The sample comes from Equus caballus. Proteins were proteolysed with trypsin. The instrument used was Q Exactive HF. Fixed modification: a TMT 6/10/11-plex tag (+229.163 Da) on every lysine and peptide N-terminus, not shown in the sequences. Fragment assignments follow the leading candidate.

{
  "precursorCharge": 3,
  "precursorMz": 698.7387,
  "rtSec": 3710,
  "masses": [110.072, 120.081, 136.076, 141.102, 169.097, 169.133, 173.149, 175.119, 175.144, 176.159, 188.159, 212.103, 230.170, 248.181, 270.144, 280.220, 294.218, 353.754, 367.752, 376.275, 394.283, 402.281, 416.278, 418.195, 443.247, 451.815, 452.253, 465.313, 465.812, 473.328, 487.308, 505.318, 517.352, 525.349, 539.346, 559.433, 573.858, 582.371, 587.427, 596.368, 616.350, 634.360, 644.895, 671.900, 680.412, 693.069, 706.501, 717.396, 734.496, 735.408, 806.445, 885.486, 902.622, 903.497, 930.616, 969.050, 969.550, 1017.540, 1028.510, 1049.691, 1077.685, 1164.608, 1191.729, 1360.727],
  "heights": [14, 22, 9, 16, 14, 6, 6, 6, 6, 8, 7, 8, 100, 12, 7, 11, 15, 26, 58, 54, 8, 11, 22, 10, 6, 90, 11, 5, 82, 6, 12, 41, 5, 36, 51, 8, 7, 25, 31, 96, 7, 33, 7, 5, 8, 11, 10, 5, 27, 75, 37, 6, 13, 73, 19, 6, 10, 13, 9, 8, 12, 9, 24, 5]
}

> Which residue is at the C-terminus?
K, lysine.

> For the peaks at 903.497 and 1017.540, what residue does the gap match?
The gap equals 114.043 and corresponds to asparagine (N), which has a residue mass of 114.043.

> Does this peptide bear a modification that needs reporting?
None to report.

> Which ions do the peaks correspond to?
376.28 -> y1 +K, 505.32 -> y2 +E, 634.36 -> y3 +E, 735.41 -> y4 +T, 806.45 -> y5 +A, 903.50 -> y6 +P, 452.25 -> y6 2+, 1017.54 -> y7 +N, 1164.61 -> y8 +F, 1360.73 -> y10 +PV, 587.43 -> b1 +K, 294.22 -> b1 2+, 734.50 -> b2 +F, 367.75 -> b2 2+, 416.28 -> b3 2+ +P, 930.62 -> b4 +V, 465.81 -> b4 2+, 1077.69 -> b5 +F, 539.35 -> b5 2+, 1191.73 -> b6 +N, 596.37 -> b6 2+, 644.90 -> b7 2+ +P, 680.41 -> b8 2+ +A, 487.31 -> y2-H2O, 616.35 -> y3-H2O, 717.40 -> y4-H2O, 885.49 -> y6-H2O, 443.25 -> y6-H2O 2+, 671.90 -> b8-NH3 2+, 559.43 -> a1, 706.50 -> a2, 902.62 -> a4, 1049.69 -> a5, 693.07 -> parent-NH3 3+, 141.10 -> internal PA-CO, 169.10 -> internal PA, 212.10 -> internal NP, 270.14 -> internal PAT, 120.08 -> imm(F), 230.17 -> intact tag

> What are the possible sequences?
KFPVFNPATEEK
Match confidence: high

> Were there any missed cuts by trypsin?
1, after K1.

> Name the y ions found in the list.
y1, y2, y3, y4, y5, y6, y7, y8 and y10.